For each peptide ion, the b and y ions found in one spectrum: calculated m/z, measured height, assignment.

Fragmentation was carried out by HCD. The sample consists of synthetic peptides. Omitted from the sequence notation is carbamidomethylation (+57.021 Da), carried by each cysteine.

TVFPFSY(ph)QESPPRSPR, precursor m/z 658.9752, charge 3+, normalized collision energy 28
175.119 ... 2 [y1];
201.123 ... 41 [b2];
272.172 ... 3 [y2];
348.192 ... 5 [b3];
355.209 ... 3 [y6++];
359.204 ... 2 [y3];
398.725 ... 4 [y7++];
527.275 ... 3 [y9++];
612.358 ... 2 [y5];
648.790 ... 6 [y10++];
692.306 ... 19 [y11++];
709.410 ... 9 [y6];
765.840 ... 31 [y12++];
796.442 ... 3 [y7];
814.367 ... 100 [y13++];
887.901 ... 33 [y14++]

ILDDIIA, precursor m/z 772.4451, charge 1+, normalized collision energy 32
203.139 ... 4 [y2];
227.175 ... 36 [b2];
342.202 ... 20 [b3];
457.229 ... 100 [b4];
570.313 ... 22 [b5]

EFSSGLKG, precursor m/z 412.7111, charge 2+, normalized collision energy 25
204.134 ... 31 [y2];
274.656 ... 20 [y6++];
277.118 ... 6 [b2];
317.218 ... 8 [y3];
348.190 ... 6 [y7++];
374.240 ... 52 [y4];
461.272 ... 53 [y5];
548.304 ... 100 [y6];
695.372 ... 6 [y7]

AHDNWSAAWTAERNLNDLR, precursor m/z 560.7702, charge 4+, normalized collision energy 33
175.119 ... 13 [y1];
209.103 ... 12 [b2];
288.203 ... 100 [y2];
324.130 ... 7 [b3];
403.230 ... 2 [y3];
438.173 ... 9 [b4];
450.754 ... 5 [y7++];
515.275 ... 6 [y8++];
517.273 ... 5 [y4];
550.794 ... 27 [y9++];
601.318 ... 66 [y10++];
624.253 ... 9 [b5];
630.357 ... 2 [y5];
694.357 ... 43 [y11++];
711.284 ... 7 [b6];
729.876 ... 29 [y12++];
744.400 ... 5 [y6];
782.322 ... 17 [b7];
808.911 ... 4 [y14++];
853.359 ... 15 [b8]

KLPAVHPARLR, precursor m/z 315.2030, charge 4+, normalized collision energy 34
175.119 ... 43 [y1];
222.656 ... 3 [y3++];
242.186 ... 3 [b2];
250.489 ... 4 [y6+++];
258.174 ... 4 [y4++];
272.169 ... 2 [b8+++];
288.203 ... 9 [y2];
306.701 ... 100 [y5++];
324.203 ... 1 [b9+++];
339.239 ... 1 [b3];
339.542 ... 18 [y9+++];
372.232 ... 4 [b7++];
375.230 ... 44 [y6++];
377.237 ... 3 [y10+++];
410.276 ... 2 [b4];
424.764 ... 30 [y7++];
444.304 ... 2 [y3];
460.283 ... 81 [y8++];
508.809 ... 21 [y9++];
515.341 ... 3 [y4];
612.394 ... 39 [y5];
749.453 ... 3 [y6]

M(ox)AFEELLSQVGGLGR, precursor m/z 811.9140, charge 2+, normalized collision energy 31
175.119 ... 5 [y1];
219.080 ... 35 [b2];
232.140 ... 13 [y2];
345.224 ... 3 [y3];
366.148 ... 43 [b3];
402.246 ... 10 [y4];
459.267 ... 42 [y5];
495.191 ... 12 [b4];
558.336 ... 26 [y6];
624.233 ... 15 [b5];
686.394 ... 22 [y7];
737.317 ... 12 [b6];
773.426 ... 100 [y8];
850.401 ... 6 [b7];
886.510 ... 72 [y9];
937.434 ... 2 [b8];
999.595 ... 46 [y10];
1065.492 ... 1 [b9];
1128.637 ... 36 [y11];
1257.680 ... 39 [y12];
1404.748 ... 23 [y13];
1475.785 ... 3 [y14]

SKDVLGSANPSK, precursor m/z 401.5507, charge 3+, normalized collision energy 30
147.113 ... 23 [y1];
166.102 ... 4 [y3++];
216.134 ... 19 [b2];
234.145 ... 19 [y2];
302.158 ... 2 [y6++];
331.161 ... 18 [b3];
331.198 ... 100 [y3];
430.230 ... 74 [b4];
445.241 ... 30 [y4];
516.278 ... 29 [y5];
543.314 ... 9 [b5];
600.335 ... 2 [b6];
603.310 ... 21 [y6];
660.331 ... 79 [y7];
687.367 ... 3 [b7]

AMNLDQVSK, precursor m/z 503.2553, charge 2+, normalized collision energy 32
147.113 ... 7 [y1];
203.085 ... 32 [b2];
234.145 ... 24 [y2];
317.128 ... 17 [b3];
333.213 ... 14 [y3];
402.217 ... 3 [y7++];
461.272 ... 16 [y4];
467.737 ... 3 [y8++];
576.299 ... 42 [y5];
689.383 ... 32 [y6];
803.426 ... 100 [y7];
934.466 ... 4 [y8]

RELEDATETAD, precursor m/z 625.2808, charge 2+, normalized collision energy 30
134.045 ... 17 [y1];
205.082 ... 54 [y2];
286.151 ... 3 [b2];
306.130 ... 24 [y3];
322.156 ... 2 [b5++];
357.674 ... 4 [b6++];
408.198 ... 19 [b7++];
435.172 ... 2 [y4];
472.720 ... 4 [b8++];
523.243 ... 26 [b9++];
528.278 ... 16 [b4];
643.305 ... 37 [b5];
714.342 ... 76 [b6];
815.389 ... 74 [b7];
944.432 ... 100 [b8];
1045.480 ... 47 [b9];
1116.517 ... 3 [b10]

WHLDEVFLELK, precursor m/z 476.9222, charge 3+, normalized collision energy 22
147.113 ... 3 [y1];
251.665 ... 6 [y4++];
260.197 ... 10 [y2];
324.146 ... 4 [b2];
325.200 ... 36 [y5++];
341.153 ... 7 [b5++];
374.734 ... 5 [y6++];
389.239 ... 13 [y3];
390.687 ... 5 [b6++];
437.230 ... 2 [b3];
464.222 ... 3 [b7++];
502.324 ... 49 [y4];
552.257 ... 4 [b4];
621.840 ... 1 [y10++];
649.392 ... 100 [y5];
681.299 ... 75 [b5];
748.460 ... 5 [y6];
780.367 ... 47 [b6];
927.436 ... 7 [b7]

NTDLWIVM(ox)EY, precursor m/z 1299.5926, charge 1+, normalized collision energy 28
216.098 ... 15 [b2];
311.124 ... 1 [y2];
331.125 ... 23 [b3];
444.209 ... 58 [b4];
458.159 ... 27 [y3];
557.228 ... 18 [y4];
630.288 ... 100 [b5];
670.312 ... 16 [y5];
743.372 ... 69 [b6];
842.441 ... 30 [b7];
856.391 ... 16 [y6];
989.476 ... 14 [b8];
1118.519 ... 10 [b9]

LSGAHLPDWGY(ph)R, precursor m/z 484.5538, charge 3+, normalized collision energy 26
175.119 ... 1 [y1];
201.123 ... 9 [b2];
396.206 ... 1 [b8++];
418.149 ... 1 [y2];
437.168 ... 10 [y6++];
466.241 ... 20 [b5];
475.170 ... 12 [y3];
493.710 ... 1 [y7++];
562.240 ... 9 [y8++];
579.325 ... 5 [b6];
597.758 ... 3 [y9++];
626.269 ... 31 [y10++];
661.249 ... 17 [y4];
669.785 ... 100 [y11++];
776.276 ... 4 [y5];
791.405 ... 5 [b8];
873.329 ... 43 [y6];
986.413 ... 7 [y7]

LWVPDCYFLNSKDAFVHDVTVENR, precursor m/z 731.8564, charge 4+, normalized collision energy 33
175.119 ... 7 [y1];
289.162 ... 18 [y2];
300.171 ... 100 [b2];
399.239 ... 5 [b3];
418.204 ... 5 [y3];
485.241 ... 24 [y8++];
517.273 ... 5 [y4];
534.775 ... 5 [y9++];
608.309 ... 1 [y10++];
618.321 ... 20 [y5];
643.828 ... 5 [y11++];
664.338 ... 2 [y17+++];
701.341 ... 4 [y12++];
717.389 ... 25 [y6];
762.371 ... 3 [b12++];
765.389 ... 7 [y13++];
772.036 ... 6 [y19+++];
808.905 ... 6 [y14++];
810.378 ... 6 [y20+++];
832.416 ... 36 [y7];
842.729 ... 19 [y21+++];
865.926 ... 16 [y15++];
875.752 ... 3 [y22+++];
922.469 ... 14 [y16++];
969.475 ... 35 [y8];
996.003 ... 15 [y17++];
1068.543 ... 12 [y9];
1077.534 ... 8 [y18++];
1157.550 ... 4 [y19++];
1215.063 ... 5 [y20++];
1263.589 ... 2 [y21++];
1286.649 ... 6 [y11];
1401.676 ... 7 [y12]